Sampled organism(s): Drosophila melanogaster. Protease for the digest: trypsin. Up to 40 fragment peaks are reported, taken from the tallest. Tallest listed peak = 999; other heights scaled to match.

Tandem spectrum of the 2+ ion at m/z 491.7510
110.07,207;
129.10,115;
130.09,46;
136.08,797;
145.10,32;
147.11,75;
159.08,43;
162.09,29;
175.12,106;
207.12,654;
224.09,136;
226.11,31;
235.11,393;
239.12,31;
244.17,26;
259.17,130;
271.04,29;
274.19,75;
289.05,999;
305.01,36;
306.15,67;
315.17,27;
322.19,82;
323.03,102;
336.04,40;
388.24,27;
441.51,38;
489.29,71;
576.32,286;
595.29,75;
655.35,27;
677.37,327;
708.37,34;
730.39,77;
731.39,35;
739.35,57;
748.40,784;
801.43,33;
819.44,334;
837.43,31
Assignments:
m/z 175.12: y1 +R
m/z 274.19: y2 +V
m/z 388.24: y3 +N
m/z 489.29: y4 +T
m/z 576.32: y5 +S
m/z 677.37: y6 +T
m/z 748.40: y7 +A
m/z 819.44: y8 +A
m/z 235.11: b2 +YA
m/z 306.15: b3 +A
m/z 730.39: y7-H2O
m/z 801.43: y8-H2O
m/z 207.12: a2
m/z 315.17: TNV internal
m/z 136.08: imm(Y)
Best hit: YAATSTNVR
Probability correct: 99%
Chemical formula: C41H67N13O15
Calculated monoisotopic mass: 981.4880 Da
Mass error: -0.5 ppm
Explained intensity: 62%
Bond coverage: 8 of 8
Precursor neutral mass: 981.487 Da
Order not shown by the fragments: none